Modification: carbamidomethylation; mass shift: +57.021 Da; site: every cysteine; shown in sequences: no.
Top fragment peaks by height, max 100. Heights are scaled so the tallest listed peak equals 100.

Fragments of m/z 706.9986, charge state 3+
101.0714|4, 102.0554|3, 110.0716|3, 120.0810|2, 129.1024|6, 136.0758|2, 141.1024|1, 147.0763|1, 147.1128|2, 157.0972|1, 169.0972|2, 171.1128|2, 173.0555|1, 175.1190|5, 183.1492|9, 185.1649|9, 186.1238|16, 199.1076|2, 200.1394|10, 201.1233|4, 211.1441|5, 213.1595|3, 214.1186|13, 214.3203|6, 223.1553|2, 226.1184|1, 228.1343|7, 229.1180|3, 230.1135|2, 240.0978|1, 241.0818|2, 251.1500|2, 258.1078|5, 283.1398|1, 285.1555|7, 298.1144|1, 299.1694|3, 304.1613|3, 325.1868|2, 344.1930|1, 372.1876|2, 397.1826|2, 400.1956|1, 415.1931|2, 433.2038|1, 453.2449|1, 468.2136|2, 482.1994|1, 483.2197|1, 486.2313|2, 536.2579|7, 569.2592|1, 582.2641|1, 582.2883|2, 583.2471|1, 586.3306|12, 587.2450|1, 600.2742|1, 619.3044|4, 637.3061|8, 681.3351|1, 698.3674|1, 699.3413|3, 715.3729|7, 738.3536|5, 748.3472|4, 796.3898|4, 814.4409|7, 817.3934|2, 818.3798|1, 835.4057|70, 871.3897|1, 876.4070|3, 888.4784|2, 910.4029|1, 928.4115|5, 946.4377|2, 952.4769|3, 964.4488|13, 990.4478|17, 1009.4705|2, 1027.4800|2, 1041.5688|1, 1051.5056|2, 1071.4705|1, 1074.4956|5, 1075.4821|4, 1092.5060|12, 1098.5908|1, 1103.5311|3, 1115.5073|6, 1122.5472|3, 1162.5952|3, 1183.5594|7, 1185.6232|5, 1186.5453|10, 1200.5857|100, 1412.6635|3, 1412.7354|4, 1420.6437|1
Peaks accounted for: 101.0714 imm Q; 102.0554 imm E; 175.1190 y1; 186.1238 a2; 214.1186 b2; 285.1555 b3; 344.1930 a4; 372.1876 b4; 486.2313 b6; 536.2579 y4; 582.2641 b8-H2O; 583.2471 b8-NH3; 600.2742 b8; 637.3061 y5; 681.3351 b9-H2O; 699.3413 b9; 738.3536 y6; 818.3798 y7-NH3; 835.4057 y7; 871.3897 b11; 910.4029 b12-H2O; 928.4115 b12; 946.4377 y8-H2O; 964.4488 y8; 1009.4705 b13-H2O; 1027.4800 b13; 1074.4956 y9-H2O; 1075.4821 y9-NH3; 1092.5060 y9; 1420.6437 y13
Likeliest peptide: NVASGGGGVGDGVQEPTTGNW[Trp->Kynurenin]R
Confidence in the match: 85%
PTMs: oxidation to kynurenine on W21
Monoisotopic mass: 2117.9726 Da
Mass error: +0.6 ppm
Cleavages seen: 15 of 21
Taxon: Homo sapiens
Residues the ladder does not order: N1-V2, G10-D11, G19-W21

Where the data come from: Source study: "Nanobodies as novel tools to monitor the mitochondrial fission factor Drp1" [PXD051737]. The origin of the sample is Homo sapiens. Sample conditions: strain: HEK293; material: cell lysate pull-down (bound fraction); extract: nanotrap immunoprecipitation. Digested with trypsin. MS instrument: Q Exactive HF. The peak lists were processed by MaxQuant, which moves fragments of known charge to their 1+ m/z.